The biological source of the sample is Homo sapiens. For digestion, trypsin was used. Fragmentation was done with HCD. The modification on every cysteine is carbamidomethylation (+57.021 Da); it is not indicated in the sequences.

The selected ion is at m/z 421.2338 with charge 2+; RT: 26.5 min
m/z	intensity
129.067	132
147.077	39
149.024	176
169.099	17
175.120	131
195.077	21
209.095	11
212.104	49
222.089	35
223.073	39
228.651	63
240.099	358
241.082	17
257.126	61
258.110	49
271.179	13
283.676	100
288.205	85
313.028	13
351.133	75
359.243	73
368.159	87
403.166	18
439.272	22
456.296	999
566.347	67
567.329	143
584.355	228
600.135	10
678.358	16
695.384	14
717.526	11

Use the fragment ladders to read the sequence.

Since the precursor at m/z 421.2338 has charge 2+, its neutral mass is 840.453 Da.

Reading the y ions from the C-terminus, with water plus a proton (19.018) as the start:
y1 175.120: +156.102 = R
y2 288.205: +113.085 = L/I
y3 359.243: +71.038 = A
y4 456.296: +97.053 = P
y5 584.355: +128.059 = Q
The whole peptide (MH+) lies 257.11 above the last y ion, matching a gap consistent with A + W, or E + Q

So far the sequence reads (257.11 Da)QPALR, with masses in place of the unread parts. Any L could be I.

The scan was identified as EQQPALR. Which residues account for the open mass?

- EQ: calculated 257.101, observed 257.11
Its calculated mass is 840.445 Da, and the precursor gives 840.453.

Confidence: 0.99
Peak labels: 456.30 (y4); 240.10 (b2-H2O); 584.36 (y5); 567.33 (y5-NH3); 175.12 (y1); 368.16 (b3-H2O); 288.21 (y2); 359.24 (y3); 228.65 (y4^2); 257.13 (int. QQ); 258.11 (b2); 439.27 (y4-NH3); 169.10 (int. PA); 241.08 (b2-NH3); 695.38 (y6-NH3); 271.18 (y2-NH3)